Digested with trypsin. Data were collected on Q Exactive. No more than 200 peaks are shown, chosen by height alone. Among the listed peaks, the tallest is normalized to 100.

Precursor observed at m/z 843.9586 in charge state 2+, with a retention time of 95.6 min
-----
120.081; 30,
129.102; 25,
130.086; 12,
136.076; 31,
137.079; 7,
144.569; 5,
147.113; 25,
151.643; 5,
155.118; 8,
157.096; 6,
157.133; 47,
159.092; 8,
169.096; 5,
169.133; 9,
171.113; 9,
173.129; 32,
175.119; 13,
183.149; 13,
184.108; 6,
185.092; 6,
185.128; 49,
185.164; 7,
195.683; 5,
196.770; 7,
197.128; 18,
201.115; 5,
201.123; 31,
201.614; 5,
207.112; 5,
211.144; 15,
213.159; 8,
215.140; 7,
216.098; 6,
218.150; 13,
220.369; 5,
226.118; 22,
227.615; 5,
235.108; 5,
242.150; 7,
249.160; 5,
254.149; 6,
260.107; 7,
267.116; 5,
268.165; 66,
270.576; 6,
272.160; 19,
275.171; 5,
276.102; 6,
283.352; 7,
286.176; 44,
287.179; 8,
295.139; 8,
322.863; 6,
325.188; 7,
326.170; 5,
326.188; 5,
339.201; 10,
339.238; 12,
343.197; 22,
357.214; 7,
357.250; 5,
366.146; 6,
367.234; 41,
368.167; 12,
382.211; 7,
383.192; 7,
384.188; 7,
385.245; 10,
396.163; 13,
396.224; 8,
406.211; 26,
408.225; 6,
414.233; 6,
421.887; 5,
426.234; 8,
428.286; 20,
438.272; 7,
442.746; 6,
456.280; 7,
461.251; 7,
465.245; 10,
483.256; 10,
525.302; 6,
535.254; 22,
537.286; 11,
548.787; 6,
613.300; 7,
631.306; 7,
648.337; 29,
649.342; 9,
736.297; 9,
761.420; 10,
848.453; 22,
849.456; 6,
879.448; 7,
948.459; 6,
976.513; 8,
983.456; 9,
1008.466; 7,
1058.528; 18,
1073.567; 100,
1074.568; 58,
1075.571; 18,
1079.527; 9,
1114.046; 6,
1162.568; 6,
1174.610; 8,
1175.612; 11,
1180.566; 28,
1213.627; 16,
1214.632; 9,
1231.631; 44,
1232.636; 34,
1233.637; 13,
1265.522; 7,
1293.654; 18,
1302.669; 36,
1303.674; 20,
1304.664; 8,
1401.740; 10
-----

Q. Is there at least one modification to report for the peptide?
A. Yes, this peptide has carbamidomethylation on C14.

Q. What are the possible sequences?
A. AITVAGTPQSIIEC(+57.02)VK [confident]

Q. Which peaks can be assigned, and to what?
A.
  129.102 y1-H2O
  130.086 y1-NH3
  147.113 y1
  157.133 a2
  171.113 internal VA
  173.129 internal TV-CO
  185.128 b2
  197.128 internal IT-H2O
  201.123 internal TV
  215.140 internal IT
  216.098 internal QS
  226.118 internal PQ
  254.149 internal TVA-H2O
  260.107 internal C(+57.02)V
  268.165 b3-H2O
  272.160 internal TVA
  286.176 b3
  287.179 b3 13C
  357.250 a4
  367.234 b4-H2O
  384.188 internal GTPQ
  385.245 b4
  406.211 y3
  426.234 internal PQSI
  428.286 a5
  438.272 b5-H2O
  456.280 b5
  535.254 y4
  537.286 y9++
  631.306 y5-NH3
  648.337 y5
  649.342 y5 13C
  761.420 y6
  848.453 y7
  849.456 y7 13C
  976.513 y8
  1073.567 y9
  1074.568 y9 13C
  1075.571 y9 13C2
  1174.610 y10
  1175.612 y10 13C
  1213.627 y11-H2O
  1214.632 y11-H2O 13C
  1231.631 y11
  1232.636 y11 13C
  1233.637 y11 13C2
  1302.669 y12
  1303.674 y12 13C
  1401.740 y13

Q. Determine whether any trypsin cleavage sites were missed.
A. There are none.

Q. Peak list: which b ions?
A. b2, b3, b4 and b5.

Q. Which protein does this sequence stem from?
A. Poly(rC) binding protein 2 (pcbp2, A0A8C4F4J9), residues 139 to 154.

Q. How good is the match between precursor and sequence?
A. The theoretical value, m/z 843.9584, yields a relative error of +0.3 ppm.